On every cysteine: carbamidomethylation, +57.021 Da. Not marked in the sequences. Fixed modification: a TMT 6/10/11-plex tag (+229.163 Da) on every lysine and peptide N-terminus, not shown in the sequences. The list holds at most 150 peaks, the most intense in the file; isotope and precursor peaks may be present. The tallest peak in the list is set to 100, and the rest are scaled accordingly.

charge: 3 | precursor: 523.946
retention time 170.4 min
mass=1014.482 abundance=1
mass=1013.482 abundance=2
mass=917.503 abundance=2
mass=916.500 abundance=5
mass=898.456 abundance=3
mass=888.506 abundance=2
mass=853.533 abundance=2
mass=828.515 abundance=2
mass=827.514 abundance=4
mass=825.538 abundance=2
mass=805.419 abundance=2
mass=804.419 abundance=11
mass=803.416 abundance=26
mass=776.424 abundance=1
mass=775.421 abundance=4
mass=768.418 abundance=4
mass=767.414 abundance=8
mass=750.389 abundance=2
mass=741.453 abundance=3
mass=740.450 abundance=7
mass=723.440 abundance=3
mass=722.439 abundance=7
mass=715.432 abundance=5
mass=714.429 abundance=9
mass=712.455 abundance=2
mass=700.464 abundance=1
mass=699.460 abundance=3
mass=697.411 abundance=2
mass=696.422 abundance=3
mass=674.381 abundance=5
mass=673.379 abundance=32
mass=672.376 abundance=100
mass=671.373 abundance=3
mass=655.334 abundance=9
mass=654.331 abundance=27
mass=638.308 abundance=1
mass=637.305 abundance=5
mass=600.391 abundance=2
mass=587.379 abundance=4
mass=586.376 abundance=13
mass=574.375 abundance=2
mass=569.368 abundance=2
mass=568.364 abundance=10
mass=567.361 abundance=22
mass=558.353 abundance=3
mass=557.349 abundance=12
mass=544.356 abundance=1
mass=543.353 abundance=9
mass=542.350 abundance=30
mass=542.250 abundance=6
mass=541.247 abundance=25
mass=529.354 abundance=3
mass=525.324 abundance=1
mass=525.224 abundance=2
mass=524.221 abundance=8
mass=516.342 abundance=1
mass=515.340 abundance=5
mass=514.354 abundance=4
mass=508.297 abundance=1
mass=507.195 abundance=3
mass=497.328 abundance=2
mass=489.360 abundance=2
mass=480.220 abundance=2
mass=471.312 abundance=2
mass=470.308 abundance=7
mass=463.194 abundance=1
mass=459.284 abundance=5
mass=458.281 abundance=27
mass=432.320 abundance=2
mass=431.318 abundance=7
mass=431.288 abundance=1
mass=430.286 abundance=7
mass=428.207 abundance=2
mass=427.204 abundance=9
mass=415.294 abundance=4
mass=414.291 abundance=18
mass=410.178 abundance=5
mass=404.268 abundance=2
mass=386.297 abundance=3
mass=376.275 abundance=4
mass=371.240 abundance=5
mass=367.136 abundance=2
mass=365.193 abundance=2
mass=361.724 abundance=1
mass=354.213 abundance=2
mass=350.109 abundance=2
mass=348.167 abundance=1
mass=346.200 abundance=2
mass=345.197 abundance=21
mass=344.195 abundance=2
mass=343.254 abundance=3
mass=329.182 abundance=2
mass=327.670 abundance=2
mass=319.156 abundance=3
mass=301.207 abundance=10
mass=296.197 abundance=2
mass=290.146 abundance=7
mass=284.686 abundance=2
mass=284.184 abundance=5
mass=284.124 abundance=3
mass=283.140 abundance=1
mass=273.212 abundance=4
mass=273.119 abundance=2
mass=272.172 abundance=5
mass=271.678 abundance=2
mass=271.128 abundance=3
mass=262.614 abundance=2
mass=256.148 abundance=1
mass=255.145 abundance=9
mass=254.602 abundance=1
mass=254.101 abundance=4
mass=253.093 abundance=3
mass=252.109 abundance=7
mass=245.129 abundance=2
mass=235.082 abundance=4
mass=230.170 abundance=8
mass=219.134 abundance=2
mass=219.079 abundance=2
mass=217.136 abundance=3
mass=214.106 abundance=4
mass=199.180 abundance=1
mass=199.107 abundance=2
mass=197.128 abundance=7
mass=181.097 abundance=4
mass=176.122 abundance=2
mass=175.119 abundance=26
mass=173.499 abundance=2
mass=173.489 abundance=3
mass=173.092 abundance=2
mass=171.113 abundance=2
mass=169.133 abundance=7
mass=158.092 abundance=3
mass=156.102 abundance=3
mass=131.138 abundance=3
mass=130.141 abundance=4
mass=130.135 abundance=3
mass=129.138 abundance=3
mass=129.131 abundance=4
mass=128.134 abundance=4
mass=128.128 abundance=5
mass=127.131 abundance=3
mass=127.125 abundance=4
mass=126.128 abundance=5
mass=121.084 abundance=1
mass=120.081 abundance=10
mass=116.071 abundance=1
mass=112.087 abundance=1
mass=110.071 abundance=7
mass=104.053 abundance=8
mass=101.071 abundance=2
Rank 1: DLVDMLLNHDR
Probability: 99%
Calculated mass: 1568.8184 Da; Explained intensity: 59%; Neutral mass: 1568.816 Da
Fragment matches:
  104.053 Imm-M
  110.071 Imm-H
  112.087 Imm-R-NH3
  126.128 reporter ion
  127.125 reporter ion
  127.131 reporter ion
  128.128 reporter ion
  128.134 reporter ion
  129.131 reporter ion
  129.138 reporter ion
  130.135 reporter ion
  130.141 reporter ion
  131.138 reporter ion
  158.092 y_1-NH3
  175.119 y_1
  176.122 y_1 isotope
  214.106 y_3^2
  217.136 ML-CO internal
  230.170 intact tag
  245.129 ML internal
  252.109 NH internal
  253.093 HD internal
  262.614 y_4-NH3^2
  271.128 y_4^2
  273.119 y_2-NH3
  290.146 y_2
  319.156 y_5-NH3^2
  327.670 y_5^2
  345.197 b_1
  346.200 b_1 isotope
  365.193 LNH internal
  367.136 NHD internal
  410.178 y_3-NH3
  427.204 y_3
  428.207 y_3 isotope
  430.286 a_2
  431.288 a_2 isotope
  458.281 b_2
  459.284 b_2 isotope
  480.220 LNHD internal
  529.354 a_3
  541.247 y_4
  542.250 y_4 isotope
  557.349 b_3
  558.353 b_3 isotope
  637.305 y_5-NH3
  638.308 y_5-NH3 isotope
  654.331 y_5
  655.334 y_5 isotope
  672.376 b_4
  673.379 b_4 isotope
  674.381 b_4 2nd isotope
  750.389 y_6-NH3
  767.414 y_6
  768.418 y_6 isotope
  775.421 a_5
  776.424 a_5 isotope
  803.416 b_5
  804.419 b_5 isotope
  805.419 b_5 2nd isotope
  888.506 a_6
  898.456 y_7
  916.500 b_6
  917.503 b_6 isotope
  1013.482 y_8
  1014.482 y_8 isotope
Probable co-eluting peptide: ALQPTIFPVVPR [z=3] - y_2 272.172, y_3 371.240, b_2 414.291, y_4 470.308, b_3 542.350, y_5 567.361, y_6 714.429, b_5 740.450, y_7 827.514, b_6 853.533

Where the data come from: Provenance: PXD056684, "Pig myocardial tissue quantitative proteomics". This one is from Sus scrofa domesticus. Sample details: strain: Large White; material: myocardial tissue. The protease here was trypsin. The fragmentation method was HCD, and the measurements were made on Orbitrap Fusion.